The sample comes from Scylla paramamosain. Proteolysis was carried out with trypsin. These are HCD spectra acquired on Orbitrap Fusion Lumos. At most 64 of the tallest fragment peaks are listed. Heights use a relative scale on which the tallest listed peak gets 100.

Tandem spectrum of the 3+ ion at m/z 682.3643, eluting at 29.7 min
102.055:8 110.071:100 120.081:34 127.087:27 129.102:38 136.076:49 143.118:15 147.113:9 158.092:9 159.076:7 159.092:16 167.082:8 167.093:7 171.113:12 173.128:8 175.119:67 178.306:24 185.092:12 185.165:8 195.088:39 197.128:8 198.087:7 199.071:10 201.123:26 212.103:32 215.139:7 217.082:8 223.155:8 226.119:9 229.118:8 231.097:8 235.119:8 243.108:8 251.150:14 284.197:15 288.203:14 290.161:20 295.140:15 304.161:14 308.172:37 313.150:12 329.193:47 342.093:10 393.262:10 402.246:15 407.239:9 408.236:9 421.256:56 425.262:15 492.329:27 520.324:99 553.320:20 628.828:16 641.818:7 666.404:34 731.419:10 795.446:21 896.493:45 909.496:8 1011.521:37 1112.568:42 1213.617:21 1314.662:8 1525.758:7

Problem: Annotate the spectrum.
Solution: 102.055 -> imm. E, 110.071 -> imm. H, 143.118 -> internal GL-28, 158.092 -> y1-17, 167.093 -> a2, 171.113 -> internal GL, 175.119 -> y1, 195.088 -> b2, 197.128 -> internal VP, 199.071 -> internal TD-18, 212.103 -> internal PN, 217.082 -> internal TD, 223.155 -> internal HL-28, 231.097 -> internal TE, 251.150 -> internal HL, 284.197 -> internal GLL, 288.203 -> y2, 290.161 -> b3-18, 295.140 -> internal PNT-18, 308.172 -> b3, 313.150 -> internal PNT, 393.262 -> a4, 408.236 -> y3-17, 421.256 -> b4, 425.262 -> y3, 492.329 -> a5, 520.324 -> b5, 553.320 -> y4, 666.404 -> y5, 731.419 -> b7, 795.446 -> y6, 896.493 -> y7, 1011.521 -> y8, 1112.568 -> y9, 1213.617 -> y10, 1314.662 -> y11, 1525.758 -> y13

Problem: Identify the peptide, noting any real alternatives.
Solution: HGLLVPNTTTDTELQHLR
Confidence: 0.99